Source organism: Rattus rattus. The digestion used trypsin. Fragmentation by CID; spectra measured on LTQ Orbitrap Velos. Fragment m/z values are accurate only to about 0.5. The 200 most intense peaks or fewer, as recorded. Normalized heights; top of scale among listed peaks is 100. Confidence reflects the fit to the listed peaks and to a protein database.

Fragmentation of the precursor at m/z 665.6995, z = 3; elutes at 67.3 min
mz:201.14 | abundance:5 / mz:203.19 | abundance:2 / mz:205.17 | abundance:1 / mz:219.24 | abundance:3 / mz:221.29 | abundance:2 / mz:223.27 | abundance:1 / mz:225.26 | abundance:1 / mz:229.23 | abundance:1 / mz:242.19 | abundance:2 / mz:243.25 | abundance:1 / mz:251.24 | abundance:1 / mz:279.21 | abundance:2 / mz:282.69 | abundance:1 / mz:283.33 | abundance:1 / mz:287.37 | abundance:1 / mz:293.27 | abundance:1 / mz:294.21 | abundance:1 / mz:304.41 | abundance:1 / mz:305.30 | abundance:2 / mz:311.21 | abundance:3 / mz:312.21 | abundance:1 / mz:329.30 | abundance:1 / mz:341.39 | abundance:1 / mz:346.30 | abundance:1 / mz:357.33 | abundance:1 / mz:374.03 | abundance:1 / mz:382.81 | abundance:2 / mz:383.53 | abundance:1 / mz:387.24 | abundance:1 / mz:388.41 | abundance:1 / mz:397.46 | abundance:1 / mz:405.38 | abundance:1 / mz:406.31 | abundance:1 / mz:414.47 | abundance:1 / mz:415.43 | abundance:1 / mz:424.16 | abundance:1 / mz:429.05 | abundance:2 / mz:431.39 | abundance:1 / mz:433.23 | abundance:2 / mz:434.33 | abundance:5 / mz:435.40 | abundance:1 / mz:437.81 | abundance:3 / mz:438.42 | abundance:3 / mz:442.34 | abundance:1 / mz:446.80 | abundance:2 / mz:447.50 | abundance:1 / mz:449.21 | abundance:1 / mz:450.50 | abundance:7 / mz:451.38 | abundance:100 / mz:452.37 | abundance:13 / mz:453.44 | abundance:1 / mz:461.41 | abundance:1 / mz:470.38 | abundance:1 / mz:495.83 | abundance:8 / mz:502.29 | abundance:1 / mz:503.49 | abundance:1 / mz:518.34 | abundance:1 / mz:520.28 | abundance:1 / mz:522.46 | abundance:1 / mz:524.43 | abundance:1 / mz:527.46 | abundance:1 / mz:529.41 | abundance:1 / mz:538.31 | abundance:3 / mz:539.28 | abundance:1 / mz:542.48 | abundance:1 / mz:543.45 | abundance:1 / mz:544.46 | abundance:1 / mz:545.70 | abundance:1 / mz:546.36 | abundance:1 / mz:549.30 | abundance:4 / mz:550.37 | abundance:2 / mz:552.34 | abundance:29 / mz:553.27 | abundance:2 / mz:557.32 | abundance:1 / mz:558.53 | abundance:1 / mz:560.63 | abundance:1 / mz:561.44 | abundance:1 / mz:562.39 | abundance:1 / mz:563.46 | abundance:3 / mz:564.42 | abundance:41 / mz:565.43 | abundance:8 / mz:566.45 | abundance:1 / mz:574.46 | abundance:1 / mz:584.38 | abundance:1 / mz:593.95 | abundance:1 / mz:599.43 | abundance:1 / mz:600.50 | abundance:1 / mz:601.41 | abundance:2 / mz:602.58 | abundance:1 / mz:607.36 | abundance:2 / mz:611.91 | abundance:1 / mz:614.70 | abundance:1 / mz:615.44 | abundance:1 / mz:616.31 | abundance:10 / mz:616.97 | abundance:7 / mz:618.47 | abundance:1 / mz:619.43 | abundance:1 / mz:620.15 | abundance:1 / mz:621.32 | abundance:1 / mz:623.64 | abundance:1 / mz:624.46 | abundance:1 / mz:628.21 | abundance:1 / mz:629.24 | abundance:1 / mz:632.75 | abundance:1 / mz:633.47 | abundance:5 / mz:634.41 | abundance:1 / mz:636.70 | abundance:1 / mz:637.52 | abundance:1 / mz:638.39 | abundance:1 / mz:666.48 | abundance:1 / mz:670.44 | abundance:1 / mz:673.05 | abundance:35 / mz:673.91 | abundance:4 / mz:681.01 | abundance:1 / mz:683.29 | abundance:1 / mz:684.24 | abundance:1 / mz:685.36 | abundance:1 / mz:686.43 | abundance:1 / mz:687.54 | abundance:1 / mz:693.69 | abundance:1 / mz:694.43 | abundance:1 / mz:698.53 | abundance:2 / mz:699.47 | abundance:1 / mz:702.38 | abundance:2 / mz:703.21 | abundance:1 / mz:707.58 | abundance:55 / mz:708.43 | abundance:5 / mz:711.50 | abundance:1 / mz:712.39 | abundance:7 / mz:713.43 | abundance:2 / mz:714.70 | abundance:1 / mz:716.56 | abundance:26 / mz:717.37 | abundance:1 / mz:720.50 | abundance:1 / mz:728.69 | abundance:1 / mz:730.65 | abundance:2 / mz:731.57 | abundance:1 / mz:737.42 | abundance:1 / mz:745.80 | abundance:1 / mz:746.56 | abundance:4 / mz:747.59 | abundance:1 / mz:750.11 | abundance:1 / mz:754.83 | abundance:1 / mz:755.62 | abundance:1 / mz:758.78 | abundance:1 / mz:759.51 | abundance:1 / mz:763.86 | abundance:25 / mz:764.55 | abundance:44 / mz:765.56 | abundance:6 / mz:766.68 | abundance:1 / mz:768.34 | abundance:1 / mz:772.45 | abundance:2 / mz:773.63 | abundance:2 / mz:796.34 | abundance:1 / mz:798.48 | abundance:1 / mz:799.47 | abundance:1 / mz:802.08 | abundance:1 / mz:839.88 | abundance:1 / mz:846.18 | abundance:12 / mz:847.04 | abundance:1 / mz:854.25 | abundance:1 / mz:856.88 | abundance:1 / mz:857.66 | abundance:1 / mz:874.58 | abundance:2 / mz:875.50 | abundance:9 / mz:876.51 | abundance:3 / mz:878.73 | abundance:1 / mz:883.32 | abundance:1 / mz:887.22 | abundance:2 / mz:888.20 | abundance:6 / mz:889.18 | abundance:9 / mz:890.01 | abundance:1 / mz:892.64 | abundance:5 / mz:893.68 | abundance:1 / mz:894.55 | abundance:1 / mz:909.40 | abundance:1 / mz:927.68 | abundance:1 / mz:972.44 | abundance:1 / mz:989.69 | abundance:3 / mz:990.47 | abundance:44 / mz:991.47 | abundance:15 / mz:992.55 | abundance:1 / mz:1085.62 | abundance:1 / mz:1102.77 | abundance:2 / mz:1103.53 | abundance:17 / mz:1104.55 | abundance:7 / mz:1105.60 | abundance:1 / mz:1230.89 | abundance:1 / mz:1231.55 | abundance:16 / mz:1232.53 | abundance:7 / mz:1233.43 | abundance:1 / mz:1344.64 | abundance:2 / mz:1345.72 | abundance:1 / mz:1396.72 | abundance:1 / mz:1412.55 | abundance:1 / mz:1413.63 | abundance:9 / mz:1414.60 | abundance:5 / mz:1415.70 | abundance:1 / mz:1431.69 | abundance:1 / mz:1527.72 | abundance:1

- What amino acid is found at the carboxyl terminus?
  Lysine, K.

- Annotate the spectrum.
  [(451.38, "y1"), (564.42, "y2"), (764.55, "y4"), (382.81, "y4^2+"), (892.64, "y5"), (549.30, "b2"), (712.39, "b3"), (875.50, "b4"), (990.47, "b5"), (495.83, "b5^2+"), (1103.53, "b6"), (1231.55, "b7"), (616.31, "b7^2+"), (1344.64, "b8"), (673.05, "b8^2+"), (716.56, "b9^2+"), (746.56, "y4-18"), (437.81, "y5-18^2+"), (1102.77, "y7-18"), (607.36, "b7-18^2+"), (1413.63, "b9-18"), (707.58, "b9-18^2+"), (763.86, "b10-18^2+"), (452.37, "y1 M+1"), (565.43, "y2 M+1"), (713.43, "b3 M+1"), (747.59, "y4-18 M+1"), (765.56, "y4 M+1"), (876.51, "b4 M+1"), (893.68, "y5 M+1"), (991.47, "b5 M+1"), (1104.55, "b6 M+1"), (1232.53, "b7 M+1"), (1345.72, "b8 M+1"), (1414.60, "b9-18 M+1")]

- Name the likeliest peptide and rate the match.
  (itraq8)-EDYYDIQLSIK(itraq8)
P(correct): 0.99
Next best: n/a

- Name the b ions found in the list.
  b2, b3, b4, b5, b6, b7, b8 and b9.

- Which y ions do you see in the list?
  y1, y2, y4 and y5.